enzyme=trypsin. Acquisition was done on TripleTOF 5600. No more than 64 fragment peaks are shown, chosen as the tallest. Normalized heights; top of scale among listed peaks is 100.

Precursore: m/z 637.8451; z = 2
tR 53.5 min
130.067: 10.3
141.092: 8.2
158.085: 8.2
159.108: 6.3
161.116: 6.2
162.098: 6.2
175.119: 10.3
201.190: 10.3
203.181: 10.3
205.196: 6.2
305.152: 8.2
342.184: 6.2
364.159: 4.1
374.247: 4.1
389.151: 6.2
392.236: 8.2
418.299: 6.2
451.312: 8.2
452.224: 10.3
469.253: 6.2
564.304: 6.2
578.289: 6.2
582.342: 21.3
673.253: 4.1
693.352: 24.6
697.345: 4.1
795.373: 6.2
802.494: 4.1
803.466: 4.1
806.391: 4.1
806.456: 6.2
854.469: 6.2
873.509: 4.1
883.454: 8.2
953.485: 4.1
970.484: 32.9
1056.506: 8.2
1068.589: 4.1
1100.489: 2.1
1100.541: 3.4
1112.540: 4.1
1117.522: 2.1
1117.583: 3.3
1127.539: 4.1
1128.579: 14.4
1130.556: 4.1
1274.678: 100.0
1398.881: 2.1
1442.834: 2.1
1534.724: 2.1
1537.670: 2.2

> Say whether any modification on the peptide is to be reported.
Yes; an iTRAQ 8-plex tag on the N-terminus.

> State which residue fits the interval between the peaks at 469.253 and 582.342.
The observed gap, 113.089, agrees with the residue mass of leucine or isoleucine (L/I), 113.084.

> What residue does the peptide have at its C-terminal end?
Arginine, i.e. R.

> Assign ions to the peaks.
175.119 y1
452.224 y3-NH3
469.253 y3
582.342 y4
693.352 b3
883.454 y6
953.485 b5
1274.678 prec

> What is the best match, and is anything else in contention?
(itraq8)-SWDIFFR (95%)

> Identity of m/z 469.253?
mz=469.253; ion=y3; description=the last 3 residues (FFR), charge 1+

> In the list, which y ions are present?
y1, y3, y4 and y6.

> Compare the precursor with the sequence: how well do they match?
Error -0.4 ppm vs. calculated m/z 637.8454.

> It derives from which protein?
2-oxoglutarate dehydrogenase complex component E1 (OGDH, Q02218), residues 75 to 81.